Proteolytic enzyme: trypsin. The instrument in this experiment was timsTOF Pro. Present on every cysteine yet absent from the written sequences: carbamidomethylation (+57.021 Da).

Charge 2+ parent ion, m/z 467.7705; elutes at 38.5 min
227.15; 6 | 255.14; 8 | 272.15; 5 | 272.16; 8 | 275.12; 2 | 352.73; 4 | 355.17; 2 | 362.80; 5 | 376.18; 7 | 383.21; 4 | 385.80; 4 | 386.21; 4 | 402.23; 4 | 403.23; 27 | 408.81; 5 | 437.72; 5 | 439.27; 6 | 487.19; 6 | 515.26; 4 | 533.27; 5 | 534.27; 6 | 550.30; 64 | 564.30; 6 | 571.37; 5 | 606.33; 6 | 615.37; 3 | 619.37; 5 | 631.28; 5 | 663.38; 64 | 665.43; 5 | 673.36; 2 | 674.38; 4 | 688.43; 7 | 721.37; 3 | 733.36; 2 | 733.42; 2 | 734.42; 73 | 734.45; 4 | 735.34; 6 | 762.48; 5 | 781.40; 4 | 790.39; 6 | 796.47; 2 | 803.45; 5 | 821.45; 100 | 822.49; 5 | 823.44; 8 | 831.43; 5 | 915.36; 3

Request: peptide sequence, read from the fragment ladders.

Neutral mass 933.526 Da (precursor m/z 467.7705, 2+).

Reading the y ions from the C-terminus, with water plus a proton (19.018) as the start:
y ion 403.23: +384.21 = a gap, left open
y ion 550.30: +147.07 = F
y ion 663.38: +113.08 = L/I
y ion 734.42: +71.04 = A
y ion 821.45: +87.03 = S
MH+ minus the last y ion: 113.08 = L/I

Reading, N- to C-terminus: LSALF<384.21> (unresolved stretches are given as masses). I and L are not distinguished.

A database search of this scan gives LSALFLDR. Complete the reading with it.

- LDR: calculated 384.212, observed 384.21
The whole peptide comes to 933.528 Da, against 933.526 measured.

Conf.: very strong
Annotation: y7 at 821.45; y6 at 734.42; y4 at 550.30; y5 at 663.38; y3 at 403.23; b3 at 272.16; y4-NH3 at 533.27; y3-NH3 at 386.21; y7-H2O 2+ at 402.23